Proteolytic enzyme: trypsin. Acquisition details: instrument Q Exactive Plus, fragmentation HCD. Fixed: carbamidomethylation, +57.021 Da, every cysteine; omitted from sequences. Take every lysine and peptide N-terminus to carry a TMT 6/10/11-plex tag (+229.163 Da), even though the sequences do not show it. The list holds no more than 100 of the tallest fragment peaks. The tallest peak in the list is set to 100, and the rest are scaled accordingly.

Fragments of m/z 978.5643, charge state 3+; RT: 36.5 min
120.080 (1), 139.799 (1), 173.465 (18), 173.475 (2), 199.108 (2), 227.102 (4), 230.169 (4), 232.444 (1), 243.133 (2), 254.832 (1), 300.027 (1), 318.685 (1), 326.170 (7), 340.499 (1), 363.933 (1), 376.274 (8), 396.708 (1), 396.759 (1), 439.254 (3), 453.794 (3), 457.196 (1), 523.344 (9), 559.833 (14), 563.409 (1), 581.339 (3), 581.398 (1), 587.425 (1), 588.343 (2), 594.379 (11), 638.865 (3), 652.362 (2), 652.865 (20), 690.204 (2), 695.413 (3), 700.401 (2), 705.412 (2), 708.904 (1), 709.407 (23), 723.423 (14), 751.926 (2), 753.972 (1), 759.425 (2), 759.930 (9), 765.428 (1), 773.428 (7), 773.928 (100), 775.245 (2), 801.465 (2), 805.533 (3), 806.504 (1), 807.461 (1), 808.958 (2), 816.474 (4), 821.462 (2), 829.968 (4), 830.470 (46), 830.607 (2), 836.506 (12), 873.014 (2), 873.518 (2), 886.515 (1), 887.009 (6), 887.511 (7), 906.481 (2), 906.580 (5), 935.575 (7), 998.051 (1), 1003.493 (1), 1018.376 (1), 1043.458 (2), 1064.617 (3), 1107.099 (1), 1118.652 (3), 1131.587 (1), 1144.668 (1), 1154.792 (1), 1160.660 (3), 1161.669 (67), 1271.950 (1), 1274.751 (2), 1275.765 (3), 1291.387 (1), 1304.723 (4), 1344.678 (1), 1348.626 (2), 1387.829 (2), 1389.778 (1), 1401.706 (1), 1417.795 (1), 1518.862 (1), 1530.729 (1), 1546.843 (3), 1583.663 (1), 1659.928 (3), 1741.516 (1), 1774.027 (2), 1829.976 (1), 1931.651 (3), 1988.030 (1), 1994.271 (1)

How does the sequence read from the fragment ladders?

In neutral form, the 3+ precursor at m/z 978.5643 has a mass of 2932.671 Da.

Take water plus a proton (19.018) as the start and read the y series from the C-terminus:
y1 376.274: +357.256 = K(+229.16)
y2 523.344: +147.070 = F
y3 594.379: +71.035 = A
y4 723.423: +129.044 = E
y5 836.506: +113.083 = L/I
y6 935.575: +99.069 = V
y7 1064.617: +129.042 = E
y8 1161.669: +97.052 = P
y9 1274.751: +113.082 = L/I
y10 1387.829: +113.078 = L/I
Gap from the last y ion to MH+: 1545.85 = a stretch that the mass alone does not identify

Reading from the N-terminal end, the b series starts at a proton (1.007):
b1 587.425: +586.418 = K(+229.16) with the terminal +229.16
b3 805.533: +218.108 = maybe A + F; order not shown
b4 906.580: +101.047 = T
b6 1118.652: +212.072 = maybe D + P; order not shown
b 1304.723: +186.071 = maybe W, or A + D, or E + G; order not shown
b 1417.795: +113.072 = L/I
b 1546.843: +129.048 = E
b 1659.928: +113.085 = L/I

What the steps support is K<gap 218.108>T<gap 212.072><gap 186.071>LELLPEVLEAFK; they leave the rest open. L = Leu or Ile.

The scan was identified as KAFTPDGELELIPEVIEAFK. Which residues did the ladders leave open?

218.108 = AF (calculated 218.106)
212.072 = PD (calculated 212.080)
186.071 = GE (calculated 186.064)
Total: 2932.677 Da calculated, 2932.671 Da from the precursor.

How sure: very strong, 99%
Interpreted peaks: {"376.274": "y1+ +K", "523.344": "y2+ +F", "594.379": "y3+ +A", "723.423": "y4+ +E", "836.506": "y5+ +I", "935.575": "y6+ +V", "1064.617": "y7+ +E", "1161.669": "y8+ +P", "581.339": "y8++", "1274.751": "y9+ +I", "1387.829": "y10+ +L", "587.425": "b1+ +K", "805.533": "b3+ +AF", "906.580": "b4+ +T", "453.794": "b4++", "1118.652": "b6+ +PD", "559.833": "b6++", "588.343": "b7++ +G", "1304.723": "b8+ +E", "652.865": "b8++", "1417.795": "b9+ +L", "709.407": "b9++", "1546.843": "b10+ +E", "773.928": "b10++", "1659.928": "b11+ +L", "830.470": "b11++", "887.009": "b12++ +I", "705.412": "y4-H2O+", "700.401": "b9-H2O++", "821.462": "b11-H2O++", "1518.862": "a10+", "199.108": "int. TP", "227.102": "int. PE", "243.133": "int. EL", "326.170": "int. PEV", "439.254": "int. IPEV", "120.080": "immonium F", "230.169": "tag ion", "887.511": "b12++ isotope", "1275.765": "y9+ isotope"}